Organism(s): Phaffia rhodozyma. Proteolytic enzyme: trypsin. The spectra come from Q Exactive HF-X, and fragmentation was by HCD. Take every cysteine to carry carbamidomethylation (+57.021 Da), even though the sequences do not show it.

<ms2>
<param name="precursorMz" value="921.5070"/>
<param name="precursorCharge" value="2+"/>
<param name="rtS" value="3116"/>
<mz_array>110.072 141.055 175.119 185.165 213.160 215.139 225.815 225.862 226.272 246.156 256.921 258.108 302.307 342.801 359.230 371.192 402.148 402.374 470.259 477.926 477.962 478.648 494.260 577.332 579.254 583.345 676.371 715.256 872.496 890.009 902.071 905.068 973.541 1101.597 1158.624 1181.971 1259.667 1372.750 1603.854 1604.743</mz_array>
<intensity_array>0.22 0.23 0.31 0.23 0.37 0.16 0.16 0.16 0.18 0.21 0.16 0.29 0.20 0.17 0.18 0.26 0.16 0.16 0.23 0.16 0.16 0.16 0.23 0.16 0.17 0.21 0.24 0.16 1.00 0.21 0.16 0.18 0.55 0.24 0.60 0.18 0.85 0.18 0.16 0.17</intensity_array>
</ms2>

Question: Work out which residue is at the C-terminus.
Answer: Arginine [R].

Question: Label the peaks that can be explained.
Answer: 872.496: y7, 1259.667: y11, 1158.624: y10, 973.541: y8, 213.160: b2, 175.119: y1, 258.108: int. EQ, 371.192: int. LEQ, 1101.597: y9, 676.371: y5, 185.165: a2, 470.259: b4, 246.156: y2, 583.345: b5, 1372.750: y12, 215.139: int. LT

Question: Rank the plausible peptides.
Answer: VLEQLTGQTPVTSK[+114.0429]AR, confident, 99%

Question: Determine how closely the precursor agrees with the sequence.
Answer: Taking 921.5076 as the calculated m/z, the error equals -0.7 ppm.

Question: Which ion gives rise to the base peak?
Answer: Peak m/z 872.496 -> y7: the last 7 residues (PVTSKAR), charge 1+.

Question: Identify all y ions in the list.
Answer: y1, y2, y5, y7, y8, y9, y10, y11 and y12.

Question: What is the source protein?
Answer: 60s ribosomal protein l11 (A0A0F7SPJ2), residues 43 to 58.